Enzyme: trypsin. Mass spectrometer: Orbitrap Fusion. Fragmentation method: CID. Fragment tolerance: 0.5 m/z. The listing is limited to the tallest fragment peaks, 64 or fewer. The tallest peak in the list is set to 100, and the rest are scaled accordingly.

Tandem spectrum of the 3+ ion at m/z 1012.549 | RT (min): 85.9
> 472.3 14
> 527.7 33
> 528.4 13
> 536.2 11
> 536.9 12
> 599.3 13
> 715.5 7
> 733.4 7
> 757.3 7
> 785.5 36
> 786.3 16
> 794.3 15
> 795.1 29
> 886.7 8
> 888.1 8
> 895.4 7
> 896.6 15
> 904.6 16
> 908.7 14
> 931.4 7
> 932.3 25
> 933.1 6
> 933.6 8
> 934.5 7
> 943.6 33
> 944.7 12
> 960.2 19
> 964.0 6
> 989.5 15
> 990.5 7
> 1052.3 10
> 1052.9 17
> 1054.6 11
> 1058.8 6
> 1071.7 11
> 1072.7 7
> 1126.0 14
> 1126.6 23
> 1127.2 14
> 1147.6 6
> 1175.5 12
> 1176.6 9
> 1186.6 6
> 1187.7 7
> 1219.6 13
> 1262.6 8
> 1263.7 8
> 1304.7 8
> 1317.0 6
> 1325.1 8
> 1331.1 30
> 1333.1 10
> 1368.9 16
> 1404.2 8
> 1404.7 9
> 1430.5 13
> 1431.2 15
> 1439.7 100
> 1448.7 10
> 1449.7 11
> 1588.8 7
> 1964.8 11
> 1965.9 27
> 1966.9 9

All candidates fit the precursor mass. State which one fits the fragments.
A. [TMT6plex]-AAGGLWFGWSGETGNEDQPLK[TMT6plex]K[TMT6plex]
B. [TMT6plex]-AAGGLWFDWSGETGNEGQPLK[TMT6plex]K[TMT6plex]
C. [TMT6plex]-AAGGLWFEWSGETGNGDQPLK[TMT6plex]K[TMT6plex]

[TMT6plex]-AAGGLWFGWSGETGNEDQPLK[TMT6plex]K[TMT6plex], choice A. Compare the matched b and y ions: 21 for A, 13 for B and 15 for C.

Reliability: 0.99
Matched peaks: 472.3 = y4 2+ | 536.2 = y5 2+ | 599.3 = b5 | 733.4 = y2 | 757.3 = a6 | 785.5 = b6 | 786.3 = b6 isotope | 794.3 = y10 2+ | 931.4 = y13 2+ | 932.3 = b7 | 943.6 = y4 | 944.7 = y4 isotope | 989.5 = b8 | 990.5 = b8 isotope | 1052.9 = y15 2+ | 1054.6 = y5-NH3 | 1071.7 = y5 | 1072.7 = y5 isotope | 1126.6 = y16 2+ | 1147.6 = a9 | 1175.5 = b9 | 1176.6 = b9 isotope | 1186.6 = y6 | 1262.6 = b10 | 1331.1 = b21 2+ | 1333.1 = y20 2+ | 1448.7 = b12 | 1588.8 = b14-H2O | 1964.8 = b17